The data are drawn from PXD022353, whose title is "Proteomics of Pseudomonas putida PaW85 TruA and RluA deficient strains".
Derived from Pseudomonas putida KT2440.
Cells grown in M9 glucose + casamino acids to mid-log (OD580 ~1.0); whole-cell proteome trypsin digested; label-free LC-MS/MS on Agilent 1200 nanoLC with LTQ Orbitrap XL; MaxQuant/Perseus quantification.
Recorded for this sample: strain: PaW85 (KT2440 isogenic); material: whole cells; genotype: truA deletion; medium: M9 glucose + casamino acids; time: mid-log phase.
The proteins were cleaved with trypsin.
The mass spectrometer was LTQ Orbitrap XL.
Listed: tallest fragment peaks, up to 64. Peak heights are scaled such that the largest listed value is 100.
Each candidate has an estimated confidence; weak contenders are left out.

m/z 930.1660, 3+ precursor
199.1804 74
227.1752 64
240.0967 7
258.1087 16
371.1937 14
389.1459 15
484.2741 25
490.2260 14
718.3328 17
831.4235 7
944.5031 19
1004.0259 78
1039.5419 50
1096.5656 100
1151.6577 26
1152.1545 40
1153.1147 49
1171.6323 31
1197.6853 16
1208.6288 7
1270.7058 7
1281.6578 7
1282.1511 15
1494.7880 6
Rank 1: LLEQLNAGNLDLSHVQVLILDEADR
Probability correct: 99%
Other candidates: none found
Modified residues: none
Chemical formula: C121H202N34O41
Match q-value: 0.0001
Source protein: ATP-dependent DEAD-box RNA helicase require for 50S ribosomal subunit biogenesis (srmB, Q88ED3)
Residues: 132-156
Taxon: Pseudomonas putida
What each peak is: a2 at 199.18, b2 at 227.18, int(EQ-H2O) at 240.10, int(EQ) at 258.11, int(LEQ) at 371.19, b4 at 484.27, y4 at 490.23, y6 at 718.33, y7 at 831.42, y8 at 944.50, y18²⁺ at 1004.03, y19²⁺ at 1039.54, y20²⁺ at 1096.57, y21²⁺ at 1153.11, y10 at 1171.63, y22-NH3²⁺ at 1208.63, y11 at 1270.71, y23²⁺ at 1281.66, y23²⁺ M+1 at 1282.15, y13 at 1494.79